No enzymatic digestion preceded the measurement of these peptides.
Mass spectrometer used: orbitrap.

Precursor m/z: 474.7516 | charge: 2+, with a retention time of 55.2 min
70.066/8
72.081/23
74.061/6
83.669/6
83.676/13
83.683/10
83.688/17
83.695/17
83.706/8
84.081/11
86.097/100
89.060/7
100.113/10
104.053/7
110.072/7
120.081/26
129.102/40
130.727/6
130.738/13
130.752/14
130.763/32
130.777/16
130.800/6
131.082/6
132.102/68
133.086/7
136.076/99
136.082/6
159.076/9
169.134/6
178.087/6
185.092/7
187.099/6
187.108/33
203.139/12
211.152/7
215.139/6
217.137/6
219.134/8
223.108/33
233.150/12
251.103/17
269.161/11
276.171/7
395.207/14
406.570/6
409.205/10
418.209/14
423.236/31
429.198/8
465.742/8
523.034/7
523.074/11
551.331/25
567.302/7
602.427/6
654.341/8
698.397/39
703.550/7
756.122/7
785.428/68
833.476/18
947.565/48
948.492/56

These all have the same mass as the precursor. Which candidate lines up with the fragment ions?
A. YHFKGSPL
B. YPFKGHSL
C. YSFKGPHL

C, that is, YSFKGPHL.

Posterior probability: 0.99
Fragment ions: 70.066 imm P, 84.081 imm K-NH3, 86.097 imm L/I, 110.072 imm H, 120.081 imm F, 132.102 y(1), 136.076 imm Y, 223.108 a(2), 251.103 b(2), 269.161 y(2), 276.171 y(5)++, 409.205 b(7)++, 423.236 y(4), 465.742 p-H2O++, 551.331 y(5), 698.397 y(6), 785.428 y(7), 948.492 p